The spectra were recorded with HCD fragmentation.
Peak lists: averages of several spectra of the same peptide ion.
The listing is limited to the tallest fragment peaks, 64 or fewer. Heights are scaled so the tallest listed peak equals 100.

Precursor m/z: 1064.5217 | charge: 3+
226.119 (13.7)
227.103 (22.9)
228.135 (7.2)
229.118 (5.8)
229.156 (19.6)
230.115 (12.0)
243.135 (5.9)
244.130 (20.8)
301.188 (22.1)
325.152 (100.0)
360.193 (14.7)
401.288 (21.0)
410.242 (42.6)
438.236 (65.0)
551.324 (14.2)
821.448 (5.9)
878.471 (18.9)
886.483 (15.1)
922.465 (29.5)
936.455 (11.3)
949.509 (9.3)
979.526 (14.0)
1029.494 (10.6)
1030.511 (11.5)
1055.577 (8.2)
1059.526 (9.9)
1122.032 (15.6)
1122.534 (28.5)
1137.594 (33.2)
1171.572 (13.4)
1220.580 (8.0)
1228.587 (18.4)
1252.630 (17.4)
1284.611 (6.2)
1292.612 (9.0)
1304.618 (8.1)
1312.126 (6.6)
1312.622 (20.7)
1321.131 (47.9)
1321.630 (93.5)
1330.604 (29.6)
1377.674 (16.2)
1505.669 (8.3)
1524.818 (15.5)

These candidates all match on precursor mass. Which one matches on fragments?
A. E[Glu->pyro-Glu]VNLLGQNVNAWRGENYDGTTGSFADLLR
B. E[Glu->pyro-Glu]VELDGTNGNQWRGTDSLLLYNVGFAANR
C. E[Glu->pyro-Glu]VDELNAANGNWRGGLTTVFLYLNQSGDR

E[Glu->pyro-Glu]VNLLGQNVNAWRGENYDGTTGSFADLLR, candidate A. For the b and y ions, the match counts are 18 for A, 2 for B and 1 for C.

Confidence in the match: near certain, 99%
Fragment ions:
  228.135 internal NL
  229.118 internal DL
  325.152 b3
  401.288 y3
  410.242 a4
  438.236 b4
  551.324 b5
  821.448 y7
  878.471 y8
  936.455 y17++
  949.509 b9
  979.526 y9
  1029.494 y18++
  1122.032 y20++
  1122.534 y20++ isotope
  1137.594 y11
  1171.572 y21++
  1220.580 b23-H2O++
  1228.587 y22++
  1252.630 y12
  1292.612 y23++
  1312.126 y24-H2O++
  1312.622 y24-NH3++
  1321.131 y24++
  1321.630 y24++ isotope
  1377.674 y25++